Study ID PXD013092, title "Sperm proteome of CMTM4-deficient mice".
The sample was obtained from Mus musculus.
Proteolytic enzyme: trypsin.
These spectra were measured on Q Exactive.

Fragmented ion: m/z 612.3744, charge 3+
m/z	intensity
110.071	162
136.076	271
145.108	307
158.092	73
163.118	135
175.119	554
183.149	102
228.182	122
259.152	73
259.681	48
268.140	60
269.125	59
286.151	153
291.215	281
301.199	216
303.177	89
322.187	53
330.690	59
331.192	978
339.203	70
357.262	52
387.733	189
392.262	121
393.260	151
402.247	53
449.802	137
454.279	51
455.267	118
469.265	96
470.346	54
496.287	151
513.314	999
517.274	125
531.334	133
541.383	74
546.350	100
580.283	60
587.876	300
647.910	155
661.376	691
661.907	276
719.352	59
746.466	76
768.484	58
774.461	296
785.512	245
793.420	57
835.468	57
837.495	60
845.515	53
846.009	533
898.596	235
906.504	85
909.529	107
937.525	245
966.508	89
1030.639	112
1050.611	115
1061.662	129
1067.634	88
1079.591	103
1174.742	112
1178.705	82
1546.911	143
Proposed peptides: {"(itraq4)-K(itraq4)EDLYLK(itraq4)PIQR": "99%"}
Modified residues: an iTRAQ 4-plex tag on the N-terminus, an iTRAQ 4-plex tag on K1 and an iTRAQ 4-plex tag on K7; Formula: C76[13C]9H143N20[15N]3O21; Calculated monoisotopic mass: 1834.1042 Da; Mass error: -1.5 ppm; Intensity explained: 67%; Bonds covered: 8 of 10; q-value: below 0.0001
Fragment assignments: imm Y at 136.076, whole tag at 145.108, y1-NH3+ at 158.092, y1+ at 175.119, y2-NH3+ at 286.151, y2+ at 303.177, b3-H2O++ at 322.187, b3++ at 331.192, internal-PIQ at 339.203, b4++ at 387.733, y5++ at 393.260, y6++ at 449.802, b5++ at 469.265, y4-NH3+ at 496.287, y4+ at 513.314, y7++ at 531.334, b2+ at 546.350, y8++ at 587.876, b3+ at 661.376, b7++ at 661.907, a4+ at 746.466, y5-NH3+ at 768.484, b4+ at 774.461, y5+ at 785.512, y6+ at 898.596, a5+ at 909.529, b5+ at 937.525, b6+ at 1050.611, y7+ at 1061.662, y8+ at 1174.742